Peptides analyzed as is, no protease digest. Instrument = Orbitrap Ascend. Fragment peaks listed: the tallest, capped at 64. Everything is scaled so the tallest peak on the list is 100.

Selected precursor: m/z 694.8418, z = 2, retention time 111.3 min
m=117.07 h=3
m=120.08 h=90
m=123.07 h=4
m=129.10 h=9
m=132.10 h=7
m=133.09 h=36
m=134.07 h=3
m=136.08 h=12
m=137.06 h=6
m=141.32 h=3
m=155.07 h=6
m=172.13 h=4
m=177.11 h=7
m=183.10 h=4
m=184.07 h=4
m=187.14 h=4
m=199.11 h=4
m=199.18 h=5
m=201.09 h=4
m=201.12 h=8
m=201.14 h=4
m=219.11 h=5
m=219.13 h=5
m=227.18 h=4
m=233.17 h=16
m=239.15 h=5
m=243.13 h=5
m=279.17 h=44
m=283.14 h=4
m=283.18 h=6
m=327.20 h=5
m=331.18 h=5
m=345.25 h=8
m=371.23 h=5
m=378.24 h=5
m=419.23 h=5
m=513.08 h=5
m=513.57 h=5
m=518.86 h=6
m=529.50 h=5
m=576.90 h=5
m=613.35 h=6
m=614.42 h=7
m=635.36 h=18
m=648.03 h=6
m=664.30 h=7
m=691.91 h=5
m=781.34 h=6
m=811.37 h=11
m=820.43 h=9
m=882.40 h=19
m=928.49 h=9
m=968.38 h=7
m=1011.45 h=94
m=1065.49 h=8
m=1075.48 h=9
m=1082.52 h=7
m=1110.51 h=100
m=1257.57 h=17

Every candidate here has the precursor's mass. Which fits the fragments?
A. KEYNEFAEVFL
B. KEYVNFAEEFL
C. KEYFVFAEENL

KEYNEFAEVFL, choice A. How many b and y ions match? 9 for A, 4 for B and 2 for C.

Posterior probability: 99%
Annotated peaks:
1110.51: b(9)
1011.45: b(8)
120.08: immonium F
279.17: y(2)
882.40: b(7)
1257.57: b(10)
136.08: immonium Y
811.37: b(6)
132.10: y(1)
1082.52: a(9)
664.30: b(5)
378.24: y(3)
219.11: internal FA
201.09: internal AE